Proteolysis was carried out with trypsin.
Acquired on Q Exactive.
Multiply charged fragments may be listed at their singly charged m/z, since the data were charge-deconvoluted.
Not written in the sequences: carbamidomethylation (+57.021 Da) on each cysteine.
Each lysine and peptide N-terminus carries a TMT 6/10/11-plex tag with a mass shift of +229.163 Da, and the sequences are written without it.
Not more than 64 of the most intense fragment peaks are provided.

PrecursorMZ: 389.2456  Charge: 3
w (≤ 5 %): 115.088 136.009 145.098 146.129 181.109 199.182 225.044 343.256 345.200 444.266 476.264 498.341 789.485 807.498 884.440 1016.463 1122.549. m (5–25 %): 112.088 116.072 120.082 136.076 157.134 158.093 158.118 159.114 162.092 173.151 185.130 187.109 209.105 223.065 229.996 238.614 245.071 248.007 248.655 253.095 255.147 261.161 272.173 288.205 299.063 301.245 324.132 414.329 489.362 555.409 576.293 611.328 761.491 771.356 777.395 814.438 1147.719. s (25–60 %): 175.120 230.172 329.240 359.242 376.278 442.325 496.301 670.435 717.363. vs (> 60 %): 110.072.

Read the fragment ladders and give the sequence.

The precursor at m/z 389.2456, charge 3+, has a neutral mass of 1164.715 Da.

y series, read from the C-terminus, starting from water plus a proton (19.018):
y1 175.120: +156.102 = R
y2 288.205: +113.085 = L/I
y3 359.242: +71.037 = A
y4 496.301: +137.059 = H
y5 611.328: +115.027 = D
From the last y ion up to MH+: 554.39 = a stretch of undetermined residues

b series, N-terminal residue first, counted from a proton (1.007):
b1 329.240: +328.233 = V with the terminal +229.16
b2 442.325: +113.085 = L/I
b3 555.409: +113.084 = L/I
b4 670.435: +115.026 = D
b5 807.498: +137.063 = H
Subtracting water and the last b ion from MH+: 340.21 = a stretch of undetermined residues

Sequence matched: VLIDHALR (theoretical mass 1164.718 Da). Telling L from I takes more than these masses.

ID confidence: 99%
Fragment ions: y1 +R (175.120); y2 +L (288.205); y3 +A (359.242); y4 +H (496.301); y4^2 (248.655); y5 +D (611.328); b1 +V (329.240); b2 +L (442.325); b3 +I (555.409); b4 +D (670.435); b5 +H (807.498); y1-NH3 (158.093); b5-H2O (789.485); a1 (301.245); a2 (414.329); internal-AL-CO (157.134); internal-HA-CO (181.109); internal-AL (185.130); internal-HA (209.105); internal-DH (253.095); internal-DHA (324.132); immonium H (110.072); immonium R-NH3 (112.088); whole tag (230.172)